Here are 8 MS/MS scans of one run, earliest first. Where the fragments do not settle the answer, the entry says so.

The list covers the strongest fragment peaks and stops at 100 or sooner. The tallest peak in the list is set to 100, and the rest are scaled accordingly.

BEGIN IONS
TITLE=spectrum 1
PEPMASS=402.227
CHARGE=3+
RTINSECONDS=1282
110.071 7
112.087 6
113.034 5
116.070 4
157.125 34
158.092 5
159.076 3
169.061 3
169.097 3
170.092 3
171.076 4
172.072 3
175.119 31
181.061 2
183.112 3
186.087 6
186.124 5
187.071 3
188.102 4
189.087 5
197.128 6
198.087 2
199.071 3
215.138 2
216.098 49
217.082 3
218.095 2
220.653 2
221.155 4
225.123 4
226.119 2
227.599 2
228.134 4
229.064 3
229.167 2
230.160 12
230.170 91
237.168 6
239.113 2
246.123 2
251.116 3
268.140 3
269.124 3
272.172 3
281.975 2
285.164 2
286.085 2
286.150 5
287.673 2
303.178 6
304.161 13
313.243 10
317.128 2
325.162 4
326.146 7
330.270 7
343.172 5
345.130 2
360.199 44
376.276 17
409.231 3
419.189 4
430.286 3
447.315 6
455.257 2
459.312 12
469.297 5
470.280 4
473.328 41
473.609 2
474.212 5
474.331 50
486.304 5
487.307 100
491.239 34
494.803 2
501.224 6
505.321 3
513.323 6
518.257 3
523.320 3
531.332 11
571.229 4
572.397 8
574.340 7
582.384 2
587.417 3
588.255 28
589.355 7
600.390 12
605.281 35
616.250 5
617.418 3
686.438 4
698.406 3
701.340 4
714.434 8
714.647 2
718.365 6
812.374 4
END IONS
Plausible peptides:
  K(+229.16)ELNMGQR, good, 90%
Peak annotations: y1 = 175.119; y2 = 303.178; y3 = 360.199; y4 = 491.239; y4(2+) = 246.123; y5 = 605.281; y6 = 718.365; b2 = 487.307; b3 = 600.390; b4 = 714.434; y1-NH3 = 158.092; y2-H2O = 285.164; y2-NH3 = 286.150; y3-NH3 = 343.172; y4-NH3 = 474.212; y5-NH3 = 588.255; y6-NH3 = 701.340; b2-H2O = 469.297; b2-NH3 = 470.280; b3-H2O = 582.384; a1 = 330.270; a2 = 459.312; a3 = 572.397; a4 = 686.438; int MGQ = 317.128; imm(R-NH3) = 112.087; cleaved tag = 230.170

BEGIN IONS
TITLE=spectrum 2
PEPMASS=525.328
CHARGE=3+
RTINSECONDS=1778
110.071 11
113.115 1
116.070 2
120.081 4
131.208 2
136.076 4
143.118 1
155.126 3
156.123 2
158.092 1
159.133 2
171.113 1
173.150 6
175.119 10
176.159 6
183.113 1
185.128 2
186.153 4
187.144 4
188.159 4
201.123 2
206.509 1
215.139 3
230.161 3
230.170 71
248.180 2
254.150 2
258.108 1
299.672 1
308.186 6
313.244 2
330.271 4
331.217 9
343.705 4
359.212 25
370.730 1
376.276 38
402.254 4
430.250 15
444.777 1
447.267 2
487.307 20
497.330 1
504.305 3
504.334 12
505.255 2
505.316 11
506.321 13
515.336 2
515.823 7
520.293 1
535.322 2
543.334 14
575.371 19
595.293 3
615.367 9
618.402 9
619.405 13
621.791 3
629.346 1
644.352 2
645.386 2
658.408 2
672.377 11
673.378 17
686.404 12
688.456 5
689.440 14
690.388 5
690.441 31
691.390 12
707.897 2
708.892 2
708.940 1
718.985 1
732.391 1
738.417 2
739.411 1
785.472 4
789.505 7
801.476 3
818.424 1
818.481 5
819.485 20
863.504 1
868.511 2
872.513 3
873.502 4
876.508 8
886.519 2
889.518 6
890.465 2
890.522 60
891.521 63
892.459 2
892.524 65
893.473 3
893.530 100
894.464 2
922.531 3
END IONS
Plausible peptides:
  K(+229.16)EQAVTLAQK(+229.16), good, 95%
Peak annotations: y1 = 376.276; y2 = 504.334; y3 = 575.371; y4 = 688.456; y5 = 789.505; b2 = 487.307; b3 = 615.367; b3(2+) = 308.186; b4 = 686.404; b4(2+) = 343.705; b5 = 785.472; b6 = 886.519; b3-NH3(2+) = 299.672; b6-H2O = 868.511; a1 = 330.271; a4 = 658.408; cleaved tag = 230.170

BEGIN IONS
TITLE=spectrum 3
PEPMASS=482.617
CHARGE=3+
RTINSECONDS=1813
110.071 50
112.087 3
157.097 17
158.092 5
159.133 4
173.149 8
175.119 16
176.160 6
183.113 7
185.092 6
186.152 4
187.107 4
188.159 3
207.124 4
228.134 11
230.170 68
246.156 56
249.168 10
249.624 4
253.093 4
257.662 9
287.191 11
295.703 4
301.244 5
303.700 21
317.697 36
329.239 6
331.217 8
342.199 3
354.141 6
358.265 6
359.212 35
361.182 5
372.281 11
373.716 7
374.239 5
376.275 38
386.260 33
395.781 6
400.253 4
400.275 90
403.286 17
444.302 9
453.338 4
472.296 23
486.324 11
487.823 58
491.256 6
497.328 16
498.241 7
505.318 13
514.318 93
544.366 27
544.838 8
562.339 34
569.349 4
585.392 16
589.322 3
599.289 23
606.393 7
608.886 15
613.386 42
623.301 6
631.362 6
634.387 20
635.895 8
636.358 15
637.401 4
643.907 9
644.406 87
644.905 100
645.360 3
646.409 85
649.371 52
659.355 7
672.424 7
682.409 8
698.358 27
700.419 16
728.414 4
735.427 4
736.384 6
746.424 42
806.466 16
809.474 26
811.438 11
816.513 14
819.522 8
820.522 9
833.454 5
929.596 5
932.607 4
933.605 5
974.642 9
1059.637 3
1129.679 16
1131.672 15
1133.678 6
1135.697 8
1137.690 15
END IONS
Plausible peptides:
  (+229.16)-GVQVSPSGEK(+229.16), firm, 99%
Peak annotations: y1 = 376.275; y2 = 505.318; y3 = 562.339; y4 = 649.371; y5 = 746.424; y5(2+) = 373.716; y6 = 833.454; b1 = 287.191; b2 = 386.260; b3 = 514.318; b4 = 613.386; b5 = 700.419; y4-H2O = 631.362; y5-H2O = 728.414; b5-H2O = 682.409; a2 = 358.265; a3 = 486.324; a4 = 585.392; a5 = 672.424; cleaved tag = 230.170

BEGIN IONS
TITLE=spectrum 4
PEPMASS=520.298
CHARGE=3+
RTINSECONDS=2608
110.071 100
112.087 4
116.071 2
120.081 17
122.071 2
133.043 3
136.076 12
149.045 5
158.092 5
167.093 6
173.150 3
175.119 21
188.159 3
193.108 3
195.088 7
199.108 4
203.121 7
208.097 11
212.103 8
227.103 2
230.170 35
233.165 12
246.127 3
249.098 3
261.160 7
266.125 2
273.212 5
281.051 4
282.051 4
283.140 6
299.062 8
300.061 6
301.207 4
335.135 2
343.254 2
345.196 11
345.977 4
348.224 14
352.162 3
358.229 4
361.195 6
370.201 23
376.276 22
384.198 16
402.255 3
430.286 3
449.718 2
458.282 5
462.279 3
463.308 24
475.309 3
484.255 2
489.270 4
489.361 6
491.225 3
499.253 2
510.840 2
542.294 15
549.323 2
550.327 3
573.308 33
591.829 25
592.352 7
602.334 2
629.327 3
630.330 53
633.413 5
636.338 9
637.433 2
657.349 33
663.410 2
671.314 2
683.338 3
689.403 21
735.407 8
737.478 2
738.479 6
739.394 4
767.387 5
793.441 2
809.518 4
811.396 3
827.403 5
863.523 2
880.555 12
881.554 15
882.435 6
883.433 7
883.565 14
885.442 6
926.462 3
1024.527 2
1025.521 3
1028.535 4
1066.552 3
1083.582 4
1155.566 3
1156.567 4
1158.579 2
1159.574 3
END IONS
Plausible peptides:
  QHELYVGVLGSK(+229.16), tentative, 40%
Peak annotations: y1 = 376.276; y2 = 463.308; y4 = 633.413; b2 = 266.125; b5 = 671.314; b7 = 827.403; y5-NH3(2+) = 358.229; b2-NH3 = 249.098; b4-NH3 = 491.225; imm(H) = 110.071; imm(Y) = 136.076; cleaved tag = 230.170

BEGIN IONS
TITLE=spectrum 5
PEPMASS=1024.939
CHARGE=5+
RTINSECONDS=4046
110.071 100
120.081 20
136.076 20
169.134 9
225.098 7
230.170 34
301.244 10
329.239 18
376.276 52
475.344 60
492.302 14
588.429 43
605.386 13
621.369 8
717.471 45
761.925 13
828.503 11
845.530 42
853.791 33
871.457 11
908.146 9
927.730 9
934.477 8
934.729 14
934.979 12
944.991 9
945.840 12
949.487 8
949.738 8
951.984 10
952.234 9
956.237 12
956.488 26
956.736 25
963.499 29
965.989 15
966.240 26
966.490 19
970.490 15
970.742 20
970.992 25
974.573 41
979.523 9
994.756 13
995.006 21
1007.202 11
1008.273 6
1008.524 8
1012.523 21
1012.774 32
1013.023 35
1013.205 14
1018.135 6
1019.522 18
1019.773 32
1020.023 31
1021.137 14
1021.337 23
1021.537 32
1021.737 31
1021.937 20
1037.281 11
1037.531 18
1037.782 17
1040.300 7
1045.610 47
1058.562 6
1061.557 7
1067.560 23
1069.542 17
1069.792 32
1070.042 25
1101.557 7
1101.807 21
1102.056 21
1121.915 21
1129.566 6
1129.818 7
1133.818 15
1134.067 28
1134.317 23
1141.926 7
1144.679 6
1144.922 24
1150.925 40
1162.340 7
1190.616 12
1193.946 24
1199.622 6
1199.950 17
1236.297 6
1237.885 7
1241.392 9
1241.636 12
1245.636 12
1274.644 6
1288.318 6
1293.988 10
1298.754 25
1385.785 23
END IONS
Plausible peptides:
  (+229.16)-VYIGGEDYEK(+229.16)EFTPK(+229.16)DYLTTYYSFHSGPVAEQEIVK(+229.16) selected as M+1, firm, 99%
Peak annotations: y1 = 376.276; y2 = 475.344; y3 = 588.429; y4 = 717.471; y5 = 845.530; y6 = 974.573; y7 = 1045.610; y8 = 1144.679; y9(2+) = 621.369; y10 = 1298.754; y11 = 1385.785; y12(2+) = 761.925; y19(2+) = 1199.622; b1 = 329.239; b2 = 492.302; b3 = 605.386; b7 = 963.499; b11(2+) = 871.457; b12(2+) = 944.991; b16(3+) = 853.791; b17(3+) = 908.146; b18(3+) = 945.840; b19(3+) = 979.523; b20(3+) = 1013.205; b21(3+) = 1067.560; b22(3+) = 1121.915; b23(3+) = 1150.925; b24(3+) = 1199.950; b25(3+) = 1245.636; b26(3+) = 1274.644; y5-NH3 = 828.503; y19-H2O(2+) = 1190.616; a1 = 301.244; precursor-H2O(5+) = 1021.137; precursor-NH3(5+) = 1021.337; int HS = 225.098; imm(H) = 110.071; imm(F) = 120.081; imm(Y) = 136.076; cleaved tag = 230.170; precursor-NH3(5+) iso1 = 1021.537; precursor-NH3(5+) iso2 = 1021.737; precursor-NH3(5+) iso3 = 1021.937

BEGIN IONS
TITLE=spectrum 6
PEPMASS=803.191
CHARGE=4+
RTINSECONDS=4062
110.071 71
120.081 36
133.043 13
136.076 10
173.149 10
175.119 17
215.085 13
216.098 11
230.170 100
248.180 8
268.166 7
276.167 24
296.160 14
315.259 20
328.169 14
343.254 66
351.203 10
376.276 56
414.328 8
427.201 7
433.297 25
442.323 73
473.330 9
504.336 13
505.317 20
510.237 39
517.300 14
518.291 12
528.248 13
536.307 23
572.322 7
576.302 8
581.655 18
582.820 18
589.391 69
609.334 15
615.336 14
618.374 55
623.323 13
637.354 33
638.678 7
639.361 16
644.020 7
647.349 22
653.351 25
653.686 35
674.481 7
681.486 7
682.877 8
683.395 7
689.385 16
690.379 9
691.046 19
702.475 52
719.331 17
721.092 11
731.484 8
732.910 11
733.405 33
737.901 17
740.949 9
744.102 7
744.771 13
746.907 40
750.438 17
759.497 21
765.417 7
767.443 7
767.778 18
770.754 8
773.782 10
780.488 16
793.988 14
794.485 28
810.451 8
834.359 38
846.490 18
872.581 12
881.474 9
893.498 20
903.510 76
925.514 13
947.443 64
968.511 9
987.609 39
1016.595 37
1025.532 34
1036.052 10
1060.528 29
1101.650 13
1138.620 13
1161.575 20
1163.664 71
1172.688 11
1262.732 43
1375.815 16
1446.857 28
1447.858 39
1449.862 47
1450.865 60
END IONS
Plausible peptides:
  (+229.16)-TK(+229.16)TEDMISQLHTNLLGSMLTC(+57.02)K(+229.16) selected as M+1, firm, 99%
Peak annotations: y1 = 376.276; y2 = 536.307; y3 = 637.354; y4 = 750.438; y5 = 881.474; y6 = 968.511; y7 = 1025.532; y8 = 1138.620; b5(2+) = 517.300; b6(2+) = 582.820; b7(2+) = 639.361; b8(2+) = 682.877; b9(2+) = 746.907; b11(3+) = 581.655; b12(3+) = 615.336; b13(3+) = 653.351; b14(3+) = 691.046; y4-NH3 = 733.405; b9-H2O(2+) = 737.901; imm(H) = 110.071; imm(C(cam)) = 133.043; cleaved tag = 230.170; b13(3+) iso1 = 653.686

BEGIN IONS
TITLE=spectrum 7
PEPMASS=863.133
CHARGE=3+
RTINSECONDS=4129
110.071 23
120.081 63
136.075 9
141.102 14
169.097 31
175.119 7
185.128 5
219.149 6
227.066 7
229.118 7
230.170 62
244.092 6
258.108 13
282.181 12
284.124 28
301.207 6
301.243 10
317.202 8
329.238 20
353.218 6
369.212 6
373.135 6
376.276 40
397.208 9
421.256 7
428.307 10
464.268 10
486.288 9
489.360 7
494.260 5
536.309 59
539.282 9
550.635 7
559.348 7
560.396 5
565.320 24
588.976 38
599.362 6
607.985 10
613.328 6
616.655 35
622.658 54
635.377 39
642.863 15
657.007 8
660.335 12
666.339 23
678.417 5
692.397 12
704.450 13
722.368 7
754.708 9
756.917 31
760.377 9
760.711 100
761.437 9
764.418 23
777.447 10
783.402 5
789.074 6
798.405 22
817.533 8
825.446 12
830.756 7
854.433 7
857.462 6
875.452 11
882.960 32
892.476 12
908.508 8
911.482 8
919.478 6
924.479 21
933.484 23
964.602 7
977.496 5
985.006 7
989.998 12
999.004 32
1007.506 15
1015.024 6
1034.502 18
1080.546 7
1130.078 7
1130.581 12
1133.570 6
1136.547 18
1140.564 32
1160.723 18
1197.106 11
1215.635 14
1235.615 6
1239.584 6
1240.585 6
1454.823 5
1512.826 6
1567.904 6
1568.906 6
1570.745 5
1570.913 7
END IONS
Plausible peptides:
  (+229.16)-VVMGSSEDVQEFLEIYRK(+229.16), good, 90%
Peak annotations: y1 = 376.276; y7(2+) = 599.362; y9 = 1454.823; y10(2+) = 777.447; y15(2+) = 1015.024; y16(2+) = 1080.546; y17(2+) = 1130.078; b1 = 329.238; b2 = 428.307; b3 = 559.348; b7 = 919.478; b8 = 1034.502; b9 = 1133.570; y3-NH3 = 678.417; a1 = 301.243; precursor-NH3(3+) = 857.462; imm(F) = 120.081; imm(Y) = 136.075; cleaved tag = 230.170; y17(2+) iso1 = 1130.581

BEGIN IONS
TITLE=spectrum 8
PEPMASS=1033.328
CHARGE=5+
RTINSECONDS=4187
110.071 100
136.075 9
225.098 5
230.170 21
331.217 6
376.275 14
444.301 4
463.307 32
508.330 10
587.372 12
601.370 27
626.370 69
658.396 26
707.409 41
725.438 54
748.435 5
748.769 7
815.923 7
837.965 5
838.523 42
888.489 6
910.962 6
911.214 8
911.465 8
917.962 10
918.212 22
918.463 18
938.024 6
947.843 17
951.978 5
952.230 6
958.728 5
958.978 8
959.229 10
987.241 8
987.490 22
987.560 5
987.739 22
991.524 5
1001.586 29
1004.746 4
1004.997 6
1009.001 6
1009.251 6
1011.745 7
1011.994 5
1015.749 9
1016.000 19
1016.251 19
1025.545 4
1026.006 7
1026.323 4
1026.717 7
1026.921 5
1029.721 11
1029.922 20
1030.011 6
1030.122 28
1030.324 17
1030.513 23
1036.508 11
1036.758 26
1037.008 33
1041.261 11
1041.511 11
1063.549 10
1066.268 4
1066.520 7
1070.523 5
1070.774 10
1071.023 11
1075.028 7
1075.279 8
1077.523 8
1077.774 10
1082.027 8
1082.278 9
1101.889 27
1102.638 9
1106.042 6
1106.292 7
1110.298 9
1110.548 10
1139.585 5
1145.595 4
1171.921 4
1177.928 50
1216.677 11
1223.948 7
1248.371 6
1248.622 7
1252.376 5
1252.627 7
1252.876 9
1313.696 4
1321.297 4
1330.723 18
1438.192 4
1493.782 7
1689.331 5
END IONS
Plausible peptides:
  (+229.16)-TLVDK(+229.16)WPDFNTVVIRPQEEDMTDDLDHYNNTYLVYSK(+229.16) selected as M+1, firm, 99%
Peak annotations: y1 = 376.275; y2 = 463.307; y3 = 626.370; y4 = 725.438; y5 = 838.523; y6 = 1001.586; y7 = 1102.638; y8 = 1216.677; y9 = 1330.723; y10 = 1493.782; y11(2+) = 815.923; y14(2+) = 987.490; b1 = 331.217; b2 = 444.301; b4 = 658.396; b5(2+) = 508.330; b6(2+) = 601.370; b8(2+) = 707.409; b10(2+) = 837.965; b11(2+) = 888.489; b12(2+) = 938.024; b13(2+) = 987.560; b15(3+) = 748.435; b20(3+) = 947.843; b21(3+) = 991.524; b23(3+) = 1063.549; b24(3+) = 1101.889; b25(3+) = 1139.585; b26(3+) = 1177.928; y9-NH3 = 1313.696; precursor-NH3(5+) = 1029.721; imm(H) = 110.071; imm(Y) = 136.075; cleaved tag = 230.170; b15(3+) iso1 = 748.769; precursor-NH3(5+) iso1 = 1029.922; precursor-NH3(5+) iso2 = 1030.122; precursor-NH3(5+) iso3 = 1030.324

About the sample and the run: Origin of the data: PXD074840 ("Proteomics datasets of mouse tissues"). The origin of the sample is Mus musculus. Experimental condition: strain: C57BL/6N; sex: male and female mixed in TMT set. The enzyme used for digestion was trypsin. MS2 spectra: HCD, acquired on Orbitrap Exploris 240.